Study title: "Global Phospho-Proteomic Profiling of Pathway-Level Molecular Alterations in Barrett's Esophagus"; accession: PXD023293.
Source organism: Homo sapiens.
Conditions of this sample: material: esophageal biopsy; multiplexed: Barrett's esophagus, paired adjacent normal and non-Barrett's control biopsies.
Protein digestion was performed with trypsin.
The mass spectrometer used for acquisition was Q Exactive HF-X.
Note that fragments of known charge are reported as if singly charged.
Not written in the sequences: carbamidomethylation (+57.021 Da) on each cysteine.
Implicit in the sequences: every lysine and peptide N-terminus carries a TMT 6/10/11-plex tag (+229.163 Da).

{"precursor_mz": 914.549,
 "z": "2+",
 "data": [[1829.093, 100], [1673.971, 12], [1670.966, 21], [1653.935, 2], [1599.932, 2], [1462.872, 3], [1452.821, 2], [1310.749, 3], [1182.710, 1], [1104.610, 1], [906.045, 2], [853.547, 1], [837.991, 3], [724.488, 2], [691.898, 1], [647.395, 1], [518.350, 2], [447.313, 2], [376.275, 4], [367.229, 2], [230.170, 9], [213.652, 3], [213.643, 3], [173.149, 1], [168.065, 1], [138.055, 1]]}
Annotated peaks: y1+ (376.275), y2+ (447.313), y3+ (518.350), y4+ (647.395), y8+ (1104.610), b1+ (367.229), b2+ (724.488), b7+ (1310.749), b9+ (1452.821), cleaved tag (230.170)
Sequences that fit:
#1 HKQSLEEAAK 90%
Modifications: only the fixed ones
Elemental formula: C72[13C]12H141N18[15N]3O23
Calculated monoisotopic mass: 1827.0823 Da
Cleavages seen: 6 of 9
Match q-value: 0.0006
From protein: Desmoplakin (DSP, P15924)
Protein's organism: Homo sapiens
Precursor neutral mass: 1827.083 Da